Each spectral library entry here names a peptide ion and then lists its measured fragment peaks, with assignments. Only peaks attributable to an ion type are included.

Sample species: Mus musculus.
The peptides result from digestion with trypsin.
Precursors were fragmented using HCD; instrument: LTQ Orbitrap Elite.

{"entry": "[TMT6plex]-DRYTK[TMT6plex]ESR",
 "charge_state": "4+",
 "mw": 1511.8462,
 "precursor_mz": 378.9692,
 "mz": [102.055, 112.087, 136.076, 158.093, 175.119, 230.171, 245.125, 251.153, 262.152, 345.198, 374.730, 390.227, 391.194, 425.254, 484.273, 506.786],
 "intensity": [1105, 3464, 10000, 1820, 4781, 9789, 1191, 2039, 8097, 2707, 2812, 1417, 2928, 4093, 3646, 2357],
 "assignment": ["E immonium", "R-NH3 immonium", "Y immonium", "y1-NH3", "y1", "tag ion", "y2-NH3", "b2++", "y2", "b1", "y4++", "y7+++", "y3", "y5++", "b2-NH3", "y6++"]}
How sure: almost certain

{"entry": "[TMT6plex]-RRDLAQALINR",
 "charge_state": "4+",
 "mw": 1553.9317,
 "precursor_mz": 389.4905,
 "mz": [101.071, 112.087, 158.093, 175.119, 219.805, 230.171, 257.500, 272.136, 289.163, 320.691, 323.865, 329.203, 377.235, 385.746, 402.247, 412.751, 421.265, 476.782, 485.294, 498.303, 515.331, 586.366],
 "intensity": [1503, 1716, 1359, 7906, 4264, 3917, 1119, 5014, 5726, 3286, 1169, 2723, 1596, 1604, 10000, 1273, 3563, 2731, 4682, 3324, 2984, 1021],
 "assignment": ["Q immonium", "R-NH3 immonium", "y1-NH3", "y1", "b3+++", "tag ion", "b4+++", "y2-NH3", "y2", "b3-NH3++", "b6+++", "b3++", "b4-NH3++", "b4++", "y3", "b5-NH3++", "b5++", "b6-NH3++", "b6++", "y4-NH3", "y4", "y5"]}
How sure: almost certain

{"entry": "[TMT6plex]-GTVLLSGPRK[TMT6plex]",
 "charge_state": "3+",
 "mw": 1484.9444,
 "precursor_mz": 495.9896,
 "mz": [230.171, 287.191, 306.705, 335.217, 360.245, 376.276, 387.245, 388.240, 459.315, 487.308, 500.333, 515.356, 572.397, 600.393, 612.401, 669.425, 713.479, 756.457, 773.486, 800.511, 869.544, 886.570],
 "intensity": [10000, 770, 1093, 673, 707, 2973, 650, 2957, 1580, 7570, 676, 948, 781, 5765, 1696, 2293, 1417, 3055, 1057, 657, 1033, 952],
 "assignment": ["tag ion", "b1", "y3-NH3++", "y4-NH3++", "a2", "y1", "y5++", "b2", "a3", "b3", "y7++", "y2-NH3", "a4", "b4", "y3-NH3", "y4-NH3", "b5", "y5-NH3", "y5", "b6", "y6-NH3", "y6"]}
How sure: almost certain

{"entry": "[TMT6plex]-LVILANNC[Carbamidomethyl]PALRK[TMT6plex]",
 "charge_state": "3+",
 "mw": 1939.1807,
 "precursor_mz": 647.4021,
 "mz": [133.043, 157.134, 185.129, 185.165, 213.160, 230.171, 315.260, 343.255, 376.276, 414.326, 442.323, 515.350, 555.407, 628.435, 668.492, 693.392, 699.473, 739.530, 749.944, 750.447, 796.527, 813.553, 1201.670, 1272.706, 1273.707, 1385.787, 1386.790],
 "intensity": [1141, 867, 1542, 923, 1149, 10000, 2246, 3514, 1590, 633, 3669, 862, 3391, 863, 1671, 878, 754, 1304, 621, 766, 2036, 1000, 836, 1209, 1307, 966, 1218],
 "assignment": ["C(cam) immonium", "int LA-CO", "int LA", "int VI-CO", "int VI", "tag ion", "a1", "b1", "y1", "a2", "b2", "y2-NH3", "b3", "y3-NH3", "b4", "y10++", "y4-NH3", "b5", "y11++", "y11++ iso1", "y5-NH3", "y5", "y8", "y9", "y9 iso1", "y10", "y10 iso1"]}
How sure: almost certain

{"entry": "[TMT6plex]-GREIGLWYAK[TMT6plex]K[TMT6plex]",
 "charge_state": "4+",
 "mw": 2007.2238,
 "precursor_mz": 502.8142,
 "mz": [136.076, 159.092, 222.150, 230.170, 286.672, 376.276, 402.789, 426.265, 428.267, 484.322, 484.823, 521.308, 521.809, 555.310, 725.415, 827.534, 828.536, 838.497, 855.531, 856.528],
 "intensity": [3513, 10000, 1243, 7074, 1097, 2897, 1886, 1236, 1101, 3147, 3562, 1231, 1500, 3471, 3296, 1099, 1144, 2055, 1207, 1218],
 "assignment": ["Y immonium", "W immonium", "b2++", "tag ion", "b3++", "y1", "y3++", "b2-NH3", "b6++", "y4++", "y4++ iso1", "b7++", "b7++ iso1", "b3-NH3", "b5-NH3", "a6", "a6 iso1", "b6-NH3", "b6", "b6 iso1"]}
How sure: almost certain